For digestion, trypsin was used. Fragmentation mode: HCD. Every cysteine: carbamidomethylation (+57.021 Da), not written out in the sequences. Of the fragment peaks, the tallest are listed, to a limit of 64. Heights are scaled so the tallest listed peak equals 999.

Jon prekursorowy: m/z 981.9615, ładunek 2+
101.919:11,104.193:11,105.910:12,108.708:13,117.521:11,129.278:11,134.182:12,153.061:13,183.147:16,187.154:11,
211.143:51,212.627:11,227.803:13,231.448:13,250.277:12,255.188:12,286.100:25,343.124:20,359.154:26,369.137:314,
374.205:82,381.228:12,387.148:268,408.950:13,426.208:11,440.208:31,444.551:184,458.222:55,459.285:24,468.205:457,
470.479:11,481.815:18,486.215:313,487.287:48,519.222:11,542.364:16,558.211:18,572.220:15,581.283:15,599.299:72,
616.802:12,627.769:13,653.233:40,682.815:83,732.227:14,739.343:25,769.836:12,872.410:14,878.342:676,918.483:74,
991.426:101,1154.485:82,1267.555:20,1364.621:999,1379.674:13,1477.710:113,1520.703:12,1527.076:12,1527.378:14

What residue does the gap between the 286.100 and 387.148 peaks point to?
Gap: 101.048 | Match: threonine (T) | Residue mass: 101.048

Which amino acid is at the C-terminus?
Lysine, i.e. K.

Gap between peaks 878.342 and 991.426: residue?
A difference of 113.084 is observed; it matches leucine or isoleucine (L/I), residue mass 113.084.

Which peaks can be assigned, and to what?
653.23: y5, 878.34: y7, 991.43: y8, 1154.49: y9, 1364.62: y11, 682.82: y11^2+, 1477.71: y12, 286.10: b3, 387.15: b4, 486.22: b5, 599.30: b6, 369.14: b4-H2O, 468.21: b5-H2O, 581.28: b6-H2O, 359.15: a4, 458.22: a5, 183.15: int IP-CO, 211.14: int IP, 374.21: int PLY, 487.29: int IPLY

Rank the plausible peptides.
(ac)-AGDTVIPLYIPQCGECK (0.99)